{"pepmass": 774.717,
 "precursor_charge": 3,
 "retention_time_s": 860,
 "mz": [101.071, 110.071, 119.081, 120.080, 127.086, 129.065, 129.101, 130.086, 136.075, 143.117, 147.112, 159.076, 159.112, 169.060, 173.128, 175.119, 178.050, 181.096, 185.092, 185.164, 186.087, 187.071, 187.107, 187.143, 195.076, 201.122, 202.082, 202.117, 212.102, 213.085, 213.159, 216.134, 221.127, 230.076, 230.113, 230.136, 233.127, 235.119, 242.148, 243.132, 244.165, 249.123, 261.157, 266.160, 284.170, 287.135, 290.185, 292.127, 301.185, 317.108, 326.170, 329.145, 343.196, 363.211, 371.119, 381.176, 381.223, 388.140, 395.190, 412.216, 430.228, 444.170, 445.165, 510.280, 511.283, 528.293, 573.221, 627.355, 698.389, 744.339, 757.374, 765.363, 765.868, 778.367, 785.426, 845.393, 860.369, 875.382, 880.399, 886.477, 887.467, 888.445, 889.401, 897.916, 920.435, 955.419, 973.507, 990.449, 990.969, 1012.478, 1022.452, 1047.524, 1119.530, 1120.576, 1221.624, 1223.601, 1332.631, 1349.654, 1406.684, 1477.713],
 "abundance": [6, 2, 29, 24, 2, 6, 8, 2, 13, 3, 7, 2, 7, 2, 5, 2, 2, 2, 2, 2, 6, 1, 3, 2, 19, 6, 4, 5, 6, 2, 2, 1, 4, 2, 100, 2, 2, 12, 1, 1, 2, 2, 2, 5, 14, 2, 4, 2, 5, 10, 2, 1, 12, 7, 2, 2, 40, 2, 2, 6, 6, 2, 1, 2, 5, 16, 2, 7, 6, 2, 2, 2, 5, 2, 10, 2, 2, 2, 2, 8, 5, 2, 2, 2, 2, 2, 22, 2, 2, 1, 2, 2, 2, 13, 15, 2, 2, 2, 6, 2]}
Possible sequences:
1. TQISVSNDAGQTFSTSAVFPHK - high
Elemental formula: C101H156N28O35 | Intensity explained: 72% | Bonds covered: 16 of 21 | From protein: PDZ domain-containing protein (sort1, Q54GL5) | Position in protein: 105-126 | Measured neutral mass: 2321.129 Da | Residues whose order the peaks leave open: T1-Q2, V5-D8, G10-Q11
Assigned peaks:
* 230.113 = b(2)
* 381.223 = y(3)
* 120.080 = immonium F
* 973.507 = y(9)
* 528.293 = y(4)
* 1221.624 = y(11)
* 284.170 = y(2)
* 1120.576 = y(10)
* 235.119 = PH internal
* 343.196 = b(3)
* 317.108 = SND internal
* 785.426 = y(7)
* 129.101 = y(1)-H2O
* 886.477 = y(8)
* 159.112 = SV-CO internal
* 363.211 = y(3)-H2O
* 627.355 = y(5)
* 147.112 = y(1)
* 412.216 = b(4)-H2O
* 1406.684 = y(13)
* 201.122 = IS internal
* 212.102 = b(2)-H2O
* 430.228 = b(4)
* 186.087 = GQ internal
* 101.071 = immonium Q
* 698.389 = y(6)
* 129.065 = AG internal
* 266.160 = y(2)-H2O
* 202.117 = a(2)
* 511.283 = b(5)-H2O
* 173.128 = IS-CO internal
* 202.082 = SN internal
* 221.127 = TF-CO internal
* 187.107 = SV internal
* 130.086 = y(1)-NH3
* 230.076 = ND internal
* 110.071 = immonium H
* 213.085 = b(2)-NH3
* 287.135 = GQT internal
* 845.393 = b(8)
* 326.170 = b(3)-NH3
* 249.123 = TF internal
* 159.076 = SA internal
* 510.280 = y(4)-H2O
* 242.148 = QI internal
* 187.071 = DA internal

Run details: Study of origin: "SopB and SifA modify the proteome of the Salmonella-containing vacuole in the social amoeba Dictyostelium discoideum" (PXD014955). Species in the dataset: Dictyostelium discoideum and Salmonella enterica subsp. enterica serovar Typhimurium str. 14028S. Recorded for this sample: fraction: gel slice 3. Digestion of the proteins employed trypsin. Acquisition details: instrument Q Exactive, fragmentation HCD.